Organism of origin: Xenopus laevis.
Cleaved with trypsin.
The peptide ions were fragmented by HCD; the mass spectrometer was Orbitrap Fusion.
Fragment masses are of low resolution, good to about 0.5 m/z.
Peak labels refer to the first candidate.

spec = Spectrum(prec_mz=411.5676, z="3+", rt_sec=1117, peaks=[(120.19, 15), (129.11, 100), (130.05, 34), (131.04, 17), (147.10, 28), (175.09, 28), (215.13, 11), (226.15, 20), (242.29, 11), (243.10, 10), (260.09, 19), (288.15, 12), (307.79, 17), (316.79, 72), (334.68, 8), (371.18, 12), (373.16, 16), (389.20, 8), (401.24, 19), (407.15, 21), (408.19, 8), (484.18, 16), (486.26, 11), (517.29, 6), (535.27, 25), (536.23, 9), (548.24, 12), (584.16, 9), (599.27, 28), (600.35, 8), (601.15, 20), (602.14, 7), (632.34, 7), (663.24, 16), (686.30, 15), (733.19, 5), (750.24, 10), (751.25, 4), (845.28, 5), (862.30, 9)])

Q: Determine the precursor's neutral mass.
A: 1231.681 Da, where the mass equals 3 times (m/z − 1.00728).

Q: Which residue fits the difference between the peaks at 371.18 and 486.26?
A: The residue matching the gap of 115.08 is aspartate (D), residue mass 115.03.

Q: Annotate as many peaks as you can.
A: 147.10 -> y1 +K; 260.09 -> y2 +L; 407.15 -> y3 +F; 535.27 -> y4 +K; 632.34 -> y5 +P; 316.79 -> y5++; 862.30 -> y7 +DD; 288.15 -> y7+++; 371.18 -> b3 +KLE; 486.26 -> b4 +D; 601.15 -> b5 +D; 129.11 -> y1-H2O; 389.20 -> y3-H2O; 517.29 -> y4-H2O; 845.28 -> y7-NH3; 242.29 -> b2 or y2-H2O; 120.19 -> imm(F); 408.19 -> y3 13C; 536.23 -> y4 13C; 602.14 -> b5 13C

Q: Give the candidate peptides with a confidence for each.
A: KLEDDPKFLK (confidence 99%)

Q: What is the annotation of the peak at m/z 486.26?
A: The peak at m/z 486.26 comes from b4, that is, the first 4 residues (KLED), charge 1+.